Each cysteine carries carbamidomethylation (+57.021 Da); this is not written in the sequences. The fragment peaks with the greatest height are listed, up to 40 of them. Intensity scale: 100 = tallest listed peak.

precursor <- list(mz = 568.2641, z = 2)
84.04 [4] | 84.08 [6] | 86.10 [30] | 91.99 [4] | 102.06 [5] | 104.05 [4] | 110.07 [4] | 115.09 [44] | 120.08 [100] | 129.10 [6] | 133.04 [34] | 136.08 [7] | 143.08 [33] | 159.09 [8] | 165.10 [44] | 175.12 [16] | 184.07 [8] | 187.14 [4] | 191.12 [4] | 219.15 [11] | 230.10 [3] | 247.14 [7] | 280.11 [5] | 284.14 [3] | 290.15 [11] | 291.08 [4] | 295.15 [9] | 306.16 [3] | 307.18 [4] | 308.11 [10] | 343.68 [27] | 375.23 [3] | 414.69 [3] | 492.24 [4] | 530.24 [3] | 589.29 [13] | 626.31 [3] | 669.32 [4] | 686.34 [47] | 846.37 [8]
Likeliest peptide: [Carbamyl]-VFCPPWMR [0.90]
PTMs: carbamylation on the N-terminus
Formula: C52H74N14O11S2
Cleavages seen: 7 of 7
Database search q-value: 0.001
Neutral mass: 1134.514 Da
Order not fixed by the main ion series: none
Assignments:
84.04 [4] <?> | 84.08 [6] <?> | 86.10 [30] <?> | 91.99 [4] <?> | 102.06 [5] <?> | 104.05 [4] <immonium M> | 110.07 [4] <?> | 115.09 [44] <a1> | 120.08 [100] <immonium F> | 129.10 [6] <?> | 133.04 [34] <immonium C(cam)> | 136.08 [7] <?> | 143.08 [33] <b1> | 159.09 [8] <immonium W> | 165.10 [44] <?> | 175.12 [16] <y1> | 184.07 [8] <?> | 187.14 [4] <?> | 191.12 [4] <?> | 219.15 [11] <?> | 230.10 [3] <?> | 247.14 [7] <?> | 280.11 [5] <FC-CO internal> | 284.14 [3] <PW internal> | 290.15 [11] <b2> | 291.08 [4] <?> | 295.15 [9] <y4++> | 306.16 [3] <y2> | 307.18 [4] <?> | 308.11 [10] <FC internal> | 343.68 [27] <y5++> | 375.23 [3] <?> | 414.69 [3] <?> | 492.24 [4] <y3> | 530.24 [3] <?> | 589.29 [13] <y4> | 626.31 [3] <?> | 669.32 [4] <y5-NH3> | 686.34 [47] <y5> | 846.37 [8] <y6>

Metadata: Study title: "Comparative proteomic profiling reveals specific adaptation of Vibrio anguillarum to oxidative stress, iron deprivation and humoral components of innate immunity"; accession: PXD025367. The sample: organism: Vibrio anguillarum. Digestion protease: trypsin. Data were collected with HCD fragmentation on Q Exactive.